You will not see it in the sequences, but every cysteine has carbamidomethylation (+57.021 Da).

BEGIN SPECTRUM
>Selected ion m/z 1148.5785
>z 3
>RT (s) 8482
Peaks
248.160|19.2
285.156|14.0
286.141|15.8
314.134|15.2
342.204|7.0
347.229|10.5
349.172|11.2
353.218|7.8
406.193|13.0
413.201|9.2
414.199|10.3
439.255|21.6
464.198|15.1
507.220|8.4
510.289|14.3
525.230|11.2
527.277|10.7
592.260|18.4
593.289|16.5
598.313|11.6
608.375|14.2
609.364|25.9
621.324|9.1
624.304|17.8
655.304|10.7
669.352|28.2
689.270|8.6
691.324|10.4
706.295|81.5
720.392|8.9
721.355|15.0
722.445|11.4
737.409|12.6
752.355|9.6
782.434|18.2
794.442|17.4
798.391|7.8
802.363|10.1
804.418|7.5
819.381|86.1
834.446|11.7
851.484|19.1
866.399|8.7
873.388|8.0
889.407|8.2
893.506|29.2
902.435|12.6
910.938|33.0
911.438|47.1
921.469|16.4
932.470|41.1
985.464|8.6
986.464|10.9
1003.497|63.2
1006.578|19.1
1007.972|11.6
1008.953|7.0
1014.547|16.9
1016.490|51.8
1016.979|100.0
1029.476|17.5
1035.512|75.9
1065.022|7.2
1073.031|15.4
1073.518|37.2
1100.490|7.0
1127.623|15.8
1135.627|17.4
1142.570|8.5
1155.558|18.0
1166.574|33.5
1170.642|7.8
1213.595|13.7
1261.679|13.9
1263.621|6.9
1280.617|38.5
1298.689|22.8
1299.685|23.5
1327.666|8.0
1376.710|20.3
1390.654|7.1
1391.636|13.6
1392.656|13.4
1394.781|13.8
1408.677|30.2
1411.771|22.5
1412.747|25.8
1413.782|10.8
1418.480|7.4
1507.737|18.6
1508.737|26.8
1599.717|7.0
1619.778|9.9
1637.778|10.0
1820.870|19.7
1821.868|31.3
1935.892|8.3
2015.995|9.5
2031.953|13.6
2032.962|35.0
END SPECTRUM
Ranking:
#1 GVQPLLDAVLEYLPN[+0.9840]PSEVQNYAILNQDDSK 50%
#2 GVQPLLDAVLEYLPNPSEVQNYAILNQDDSK as its M+1 isotope 50%
Protein match: Elongation factor G, mitochondrial (Gfm1, G3I518); Residues: 306-336; Species: Cricetulus griseus; Precursor neutral mass: 3442.714 Da
Ion assignments for the first candidate:
* 285.156 = b3
* 286.141 = internal DAV
* 314.134 = internal PSE
* 342.204 = internal LLD
* 349.172 = y3
* 413.201 = internal PSEV
* 439.255 = internal PLLD
* 464.198 = y4
* 510.289 = internal PLLDA
* 592.260 = y5
* 608.375 = b6
* 609.364 = internal PLLDAV
* 655.304 = internal PSEVQN
* 689.270 = y6-NH3
* 706.295 = y6
* 794.442 = b8
* 802.363 = y7-NH3
* 819.381 = y7
* 893.506 = b9
* 902.435 = y16-NH3^2
* 910.938 = y16^2
* 911.438 = y16^2 iso1
* 932.470 = y8
* 986.464 = y9-NH3
* 1003.497 = y9
* 1006.578 = b10
* 1007.972 = y18-H2O^2
* 1016.979 = y18^2
* 1065.022 = y19-NH3^2
* 1073.518 = y19^2
* 1135.627 = b11
* 1142.570 = p-H2O^3
* 1166.574 = y10
* 1280.617 = y11
* 1298.689 = b12
* 1299.685 = b12 iso1
* 1390.654 = y12-H2O
* 1391.636 = y12-NH3
* 1394.781 = b13-NH3
* 1408.677 = y12
* 1411.771 = b13
* 1507.737 = y13
* 1508.737 = y13 iso1
* 1619.778 = y14-NH3
* 1820.870 = y16
* 1821.868 = y16 iso1
* 1935.892 = y17
* 2032.962 = y18

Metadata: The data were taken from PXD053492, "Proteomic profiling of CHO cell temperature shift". Biological source: Cricetulus griseus. Sample details: strain: CHO-K1 (monoclonal antibody producing); material: cells; medium: SFM-II; treatment: temperature shift to 31 °C. Peptides were generated by digestion with trypsin. Peptides were fragmented with HCD and the spectra were recorded on Orbitrap Eclipse.